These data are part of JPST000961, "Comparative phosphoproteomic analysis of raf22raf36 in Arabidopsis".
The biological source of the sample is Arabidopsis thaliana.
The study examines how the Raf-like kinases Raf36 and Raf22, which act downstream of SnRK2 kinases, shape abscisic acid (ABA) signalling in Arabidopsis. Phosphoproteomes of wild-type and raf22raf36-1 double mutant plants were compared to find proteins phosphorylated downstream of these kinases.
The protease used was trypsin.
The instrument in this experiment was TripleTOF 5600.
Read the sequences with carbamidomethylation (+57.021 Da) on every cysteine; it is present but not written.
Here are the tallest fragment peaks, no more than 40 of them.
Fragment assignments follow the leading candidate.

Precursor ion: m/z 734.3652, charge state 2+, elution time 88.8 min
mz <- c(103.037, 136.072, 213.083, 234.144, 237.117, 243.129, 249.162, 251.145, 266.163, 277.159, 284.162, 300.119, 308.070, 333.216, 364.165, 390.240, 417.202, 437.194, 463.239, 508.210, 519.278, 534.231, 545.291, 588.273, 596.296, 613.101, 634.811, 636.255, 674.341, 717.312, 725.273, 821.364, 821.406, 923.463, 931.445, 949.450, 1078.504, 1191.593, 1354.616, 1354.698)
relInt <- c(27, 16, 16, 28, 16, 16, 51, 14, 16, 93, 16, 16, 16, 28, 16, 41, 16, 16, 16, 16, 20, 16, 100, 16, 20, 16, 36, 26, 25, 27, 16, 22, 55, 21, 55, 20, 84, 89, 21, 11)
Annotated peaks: y2 = 234.14, y3 = 333.22, y5 = 545.29, y6 = 674.34, y7 = 821.41, y8 = 949.45, y9 = 1078.50, y10 = 1191.59, y10^2+ = 596.30, b2 = 277.16, b3 = 390.24, b4 = 519.28, b7 = 923.46, y8-H2O = 931.45, a2 = 249.16
Putative peptide: IYIEQFEPDVSK
Certainty: probable
Elemental formula: C68H102N14O22
Theoretical neutral mass: 1466.7293 Da
Precursor mass error: -9.2 ppm
Matched intensity: 62%
Cleavages seen: 8 of 11
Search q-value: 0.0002
Measured neutral mass: 1466.716 Da
Stretches of unproven order: I1-Y2, P8-D9, S11-K12